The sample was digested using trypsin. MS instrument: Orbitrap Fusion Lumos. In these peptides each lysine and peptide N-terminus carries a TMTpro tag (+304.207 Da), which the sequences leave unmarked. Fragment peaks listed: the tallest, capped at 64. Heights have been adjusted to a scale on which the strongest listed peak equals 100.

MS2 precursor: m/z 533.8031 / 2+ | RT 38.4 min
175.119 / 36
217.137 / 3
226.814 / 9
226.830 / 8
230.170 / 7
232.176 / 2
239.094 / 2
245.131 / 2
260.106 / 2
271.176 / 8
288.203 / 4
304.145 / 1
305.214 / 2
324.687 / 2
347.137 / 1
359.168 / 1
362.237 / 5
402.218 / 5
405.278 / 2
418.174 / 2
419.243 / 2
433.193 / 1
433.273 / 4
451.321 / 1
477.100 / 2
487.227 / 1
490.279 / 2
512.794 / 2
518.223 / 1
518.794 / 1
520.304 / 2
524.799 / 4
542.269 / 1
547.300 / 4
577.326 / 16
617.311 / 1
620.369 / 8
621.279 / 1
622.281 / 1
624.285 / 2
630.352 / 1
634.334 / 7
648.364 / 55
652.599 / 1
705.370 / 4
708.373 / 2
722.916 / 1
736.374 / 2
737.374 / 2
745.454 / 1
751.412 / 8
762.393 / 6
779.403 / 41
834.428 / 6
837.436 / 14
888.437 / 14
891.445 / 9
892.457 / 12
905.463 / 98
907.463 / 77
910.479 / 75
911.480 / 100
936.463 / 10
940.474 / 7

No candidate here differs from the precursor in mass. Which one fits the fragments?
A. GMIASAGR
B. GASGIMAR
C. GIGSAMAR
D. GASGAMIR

D. A count of matched b and y ions gives 3 for A, 9 for B, 3 for C and 13 for D.

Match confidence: 99%
Fragment assignments: y1 = 175.119; GAM internal = 260.106; y2-17 = 271.176; y2 = 288.203; intact tag = 305.214; SGAM internal = 347.137; b1 = 362.237; y3-17 = 402.218; a2 = 405.278; y3 = 419.243; b2 = 433.273; y4 = 490.279; b3 = 520.304; parent-18(2+) = 524.799; y5 = 547.300; b4 = 577.326; y6-17 = 617.311; a5 = 620.369; b5-18 = 630.352; y6 = 634.334; b5 = 648.364; y7 = 705.370; a6 = 751.412; b6 = 779.403